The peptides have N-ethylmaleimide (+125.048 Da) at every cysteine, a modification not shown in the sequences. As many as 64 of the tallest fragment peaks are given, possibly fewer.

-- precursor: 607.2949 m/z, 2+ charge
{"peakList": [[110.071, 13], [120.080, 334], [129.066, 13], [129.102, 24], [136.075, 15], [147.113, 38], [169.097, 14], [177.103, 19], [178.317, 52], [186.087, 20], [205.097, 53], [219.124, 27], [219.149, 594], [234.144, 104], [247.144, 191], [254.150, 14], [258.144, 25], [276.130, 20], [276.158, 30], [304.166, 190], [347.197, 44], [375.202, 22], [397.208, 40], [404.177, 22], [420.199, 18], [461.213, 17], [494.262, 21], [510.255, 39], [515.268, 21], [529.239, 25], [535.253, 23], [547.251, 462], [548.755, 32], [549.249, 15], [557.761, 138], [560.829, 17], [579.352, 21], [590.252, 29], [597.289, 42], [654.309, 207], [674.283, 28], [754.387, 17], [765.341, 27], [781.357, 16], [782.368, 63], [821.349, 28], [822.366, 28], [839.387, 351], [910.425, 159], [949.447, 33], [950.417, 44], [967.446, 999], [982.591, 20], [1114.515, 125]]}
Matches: {"VFGAGQGSYAEK": "very strong, 99%"}
Modified residues: none; Molecular formula: C54H80N14O18; Explained intensity: 77%; Bond coverage: 10 of 11; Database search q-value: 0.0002; Order not shown by the fragments: Y9-A10
Fragment matches:
- 120.080: Imm-F
- 129.066: internal-GA
- 129.102: y1-H2O
- 136.075: Imm-Y
- 147.113: y1
- 177.103: internal-FG-CO
- 186.087: internal-GQ
- 205.097: internal-FG
- 219.149: a2
- 247.144: b2
- 258.144: y2-H2O
- 276.158: y2
- 304.166: b3
- 375.202: b4
- 420.199: y8^2
- 510.255: y4
- 548.755: y11-H2O^2
- 549.249: y11-NH3^2
- 557.761: y11^2
- 597.289: y5
- 654.309: y6
- 765.341: y7-NH3
- 782.368: y7
- 822.366: y8-NH3
- 839.387: y8
- 910.425: y9
- 950.417: y10-NH3
- 967.446: y10
- 1114.515: y11

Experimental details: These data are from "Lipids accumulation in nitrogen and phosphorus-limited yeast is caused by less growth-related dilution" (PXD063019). Organisms in this study: Yarrowia lipolytica and Rhodotorula toruloides. Experimental condition: strain: IFO0880; material: cells; method: label-free data-dependent acquisition, Orbitrap Fusion Lumos. The digestion used trypsin. The fragmentation method was HCD.